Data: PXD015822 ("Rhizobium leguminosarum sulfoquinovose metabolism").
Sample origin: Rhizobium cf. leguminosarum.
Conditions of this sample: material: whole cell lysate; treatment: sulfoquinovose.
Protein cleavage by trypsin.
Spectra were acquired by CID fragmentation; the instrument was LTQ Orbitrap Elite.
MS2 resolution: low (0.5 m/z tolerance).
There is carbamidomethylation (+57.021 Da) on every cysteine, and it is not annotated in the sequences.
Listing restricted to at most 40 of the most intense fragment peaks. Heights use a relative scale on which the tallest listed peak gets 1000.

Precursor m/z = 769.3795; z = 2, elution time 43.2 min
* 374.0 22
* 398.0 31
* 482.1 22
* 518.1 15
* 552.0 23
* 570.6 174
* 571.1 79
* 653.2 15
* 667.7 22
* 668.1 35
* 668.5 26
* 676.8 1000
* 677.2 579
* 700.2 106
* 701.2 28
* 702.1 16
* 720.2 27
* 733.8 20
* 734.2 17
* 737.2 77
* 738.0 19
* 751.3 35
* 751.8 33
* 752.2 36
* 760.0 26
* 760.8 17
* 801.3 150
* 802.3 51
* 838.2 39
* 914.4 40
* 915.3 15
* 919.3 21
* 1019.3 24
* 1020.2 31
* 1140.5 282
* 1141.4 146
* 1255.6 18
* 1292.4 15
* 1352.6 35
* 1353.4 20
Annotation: {"y6": 700.2, "y7": 801.3, "y8": 914.4, "y10": 1140.5, "y10²⁺": 570.6, "y12": 1352.6, "y12²⁺": 676.8, "b4": 398.0, "b7": 737.2, "b8": 838.2, "b12": 1292.4, "y12-H2O²⁺": 667.7, "b7-NH3": 720.2, "y6+i": 701.2, "y7+i": 802.3, "y8+i": 915.3, "y10+i": 1141.4, "y12+i": 1353.4}
Proposed sequence: ANPDPEITPEEVAR
Confidence: firm
PTMs: none
Chemical formula: C65H104N18O25
Intensity explained: 67%
Bond coverage: 6 of 13
Precursor neutral mass: 1536.744 Da
Residues the ladder does not order: A1-N2, P3-D4, P5-E6, P9-V12, A13-R14